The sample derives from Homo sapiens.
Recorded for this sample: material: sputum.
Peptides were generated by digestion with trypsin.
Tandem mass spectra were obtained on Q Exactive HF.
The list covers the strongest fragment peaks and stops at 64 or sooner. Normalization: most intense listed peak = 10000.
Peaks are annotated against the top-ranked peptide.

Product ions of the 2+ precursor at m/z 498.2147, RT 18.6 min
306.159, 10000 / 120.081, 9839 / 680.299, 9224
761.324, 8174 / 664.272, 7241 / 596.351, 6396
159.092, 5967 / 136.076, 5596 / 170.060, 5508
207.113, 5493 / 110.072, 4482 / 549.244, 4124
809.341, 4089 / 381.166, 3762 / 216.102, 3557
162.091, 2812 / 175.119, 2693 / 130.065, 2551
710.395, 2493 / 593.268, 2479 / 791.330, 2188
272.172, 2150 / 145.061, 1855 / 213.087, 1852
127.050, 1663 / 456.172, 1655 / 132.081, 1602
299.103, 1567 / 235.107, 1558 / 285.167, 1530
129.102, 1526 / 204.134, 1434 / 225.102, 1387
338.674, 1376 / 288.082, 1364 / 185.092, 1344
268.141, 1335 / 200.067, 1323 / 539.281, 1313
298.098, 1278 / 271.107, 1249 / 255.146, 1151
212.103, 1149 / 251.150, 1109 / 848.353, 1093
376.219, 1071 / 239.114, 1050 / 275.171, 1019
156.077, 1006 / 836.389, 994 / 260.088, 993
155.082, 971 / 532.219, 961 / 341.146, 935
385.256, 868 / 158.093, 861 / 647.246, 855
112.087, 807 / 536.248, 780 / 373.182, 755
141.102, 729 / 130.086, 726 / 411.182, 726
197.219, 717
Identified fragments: 175.119 = y1 +R, 306.159 = y2 +M, 549.244 = y4 +QD, 664.272 = y5 +D, 761.324 = y6 +P, 381.166 = y6++, 848.353 = y7 +S, 235.107 = b2 +FS, 158.093 = y1-NH3, 532.219 = y4-NH3, 647.246 = y5-NH3, 207.113 = a2, 341.146 = PDQ internal, 456.172 = PDQD internal, 112.087 = immonium R-NH3, 120.081 = immonium F
Peptide: FSPDQDMR [very high, 99%]
PTMs: none; Formula: C41H62N12O15S; Backbone bonds with an ion: 6 of 7; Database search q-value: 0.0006; Organism: Homo sapiens; Order taken from the database: Q5-D6